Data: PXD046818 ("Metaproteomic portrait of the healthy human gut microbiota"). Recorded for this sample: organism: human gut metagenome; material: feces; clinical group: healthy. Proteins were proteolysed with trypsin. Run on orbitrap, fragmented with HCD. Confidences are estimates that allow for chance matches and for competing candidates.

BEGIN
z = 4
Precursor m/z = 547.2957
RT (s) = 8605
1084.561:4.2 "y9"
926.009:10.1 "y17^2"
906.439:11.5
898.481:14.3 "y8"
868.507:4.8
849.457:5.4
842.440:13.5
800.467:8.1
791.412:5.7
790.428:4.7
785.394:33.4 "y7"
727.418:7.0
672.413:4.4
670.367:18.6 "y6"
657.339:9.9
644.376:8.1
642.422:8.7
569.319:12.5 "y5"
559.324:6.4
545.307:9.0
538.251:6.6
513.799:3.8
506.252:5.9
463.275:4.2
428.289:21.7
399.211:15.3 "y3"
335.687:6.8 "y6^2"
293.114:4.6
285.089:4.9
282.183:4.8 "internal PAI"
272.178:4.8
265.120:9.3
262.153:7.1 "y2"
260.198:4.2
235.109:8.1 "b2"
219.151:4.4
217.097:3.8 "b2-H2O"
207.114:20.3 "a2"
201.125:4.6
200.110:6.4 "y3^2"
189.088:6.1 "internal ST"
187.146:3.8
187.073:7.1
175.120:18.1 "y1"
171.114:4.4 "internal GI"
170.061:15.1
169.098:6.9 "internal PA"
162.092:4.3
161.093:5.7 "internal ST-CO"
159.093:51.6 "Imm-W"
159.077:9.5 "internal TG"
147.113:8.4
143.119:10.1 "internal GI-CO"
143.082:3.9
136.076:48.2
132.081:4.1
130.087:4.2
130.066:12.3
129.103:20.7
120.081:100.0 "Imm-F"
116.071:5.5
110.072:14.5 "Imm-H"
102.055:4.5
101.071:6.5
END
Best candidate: FSTGGSKRPAIWIDTGIHSR
How sure: confident
Modifications: none
Calculated mass: 2185.1392 Da
Mass error: +6.6 ppm
Share of listed intensity explained: 54%
Precursor neutral mass: 2185.154 Da